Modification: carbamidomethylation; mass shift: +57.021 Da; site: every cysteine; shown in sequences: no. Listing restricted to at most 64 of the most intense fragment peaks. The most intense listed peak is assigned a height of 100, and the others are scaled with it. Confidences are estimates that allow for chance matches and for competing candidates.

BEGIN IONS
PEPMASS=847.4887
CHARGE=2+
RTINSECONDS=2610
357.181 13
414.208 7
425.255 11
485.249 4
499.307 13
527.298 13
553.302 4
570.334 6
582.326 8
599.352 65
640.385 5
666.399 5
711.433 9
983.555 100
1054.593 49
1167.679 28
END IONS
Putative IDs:
1. GLIGWLAPSSIPAINGK	90%
Modified residues: none | Elemental formula: C79H128N20O21 | Matched intensity: 84% | Backbone bonds with an ion: 4 of 16 | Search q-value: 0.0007 | Stretches of unproven order: G1-W5, P8-I11, P12-K17
Annotation: 499.307 is a5, 527.298 is b5, 553.302 is internal-PSSIPA, 582.326 is y6-NH3, 599.352 is y6, 640.385 is b6, 983.555 is y10, 1054.593 is y11, 1167.679 is y12

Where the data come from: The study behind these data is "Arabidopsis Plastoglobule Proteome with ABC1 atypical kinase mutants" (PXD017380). The sample was sourced from Arabidopsis thaliana. Sample details: strain: Col-0; time: 2.5 weeks growth; medium: soil, 16 hour photoperiod. Digest: trypsin. MS used: Q Exactive.